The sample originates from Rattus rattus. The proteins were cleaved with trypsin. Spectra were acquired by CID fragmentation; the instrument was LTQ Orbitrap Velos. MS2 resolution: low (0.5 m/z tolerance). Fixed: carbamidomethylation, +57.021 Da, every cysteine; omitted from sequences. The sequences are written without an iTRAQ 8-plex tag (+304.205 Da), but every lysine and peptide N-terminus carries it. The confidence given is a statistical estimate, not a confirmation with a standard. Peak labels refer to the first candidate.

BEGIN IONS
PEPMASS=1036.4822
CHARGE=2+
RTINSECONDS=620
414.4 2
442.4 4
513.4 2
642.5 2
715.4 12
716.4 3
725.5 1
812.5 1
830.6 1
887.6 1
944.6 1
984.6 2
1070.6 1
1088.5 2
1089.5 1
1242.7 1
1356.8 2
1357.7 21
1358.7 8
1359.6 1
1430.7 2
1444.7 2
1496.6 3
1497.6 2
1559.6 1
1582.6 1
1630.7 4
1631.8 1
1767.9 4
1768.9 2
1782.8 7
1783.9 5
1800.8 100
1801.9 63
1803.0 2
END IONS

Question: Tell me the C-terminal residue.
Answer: Arginine [R].

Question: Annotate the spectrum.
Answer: [(715.4, "y7"), (1630.7, "y18"), (442.4, "b1 +H"), (513.4, "b2 +A"), (642.5, "b3 +E"), (1088.5, "b9"), (1357.7, "b12 +PGD"), (1444.7, "b13 +S"), (1800.8, "b17"), (725.5, "b4-18"), (1782.8, "b17-18"), (414.4, "a1"), (716.4, "y7 iso1"), (1089.5, "b9 iso1"), (1358.7, "b12 iso1"), (1631.8, "y18 iso1"), (1783.9, "b17-18 iso1"), (1801.9, "b17 iso1")]

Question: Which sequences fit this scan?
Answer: HAETSGGSGPGDSGPSDPR
How sure: 99%

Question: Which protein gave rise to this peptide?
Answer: Zinc finger CCCH-type containing 4 (Zc3h4, A0A8I6G746, Rattus norvegicus), residues 883 to 901 (not unique: other genes encoding it, 1).

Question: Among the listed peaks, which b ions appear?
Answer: b1, b2, b3, b9, b12, b13 and b17.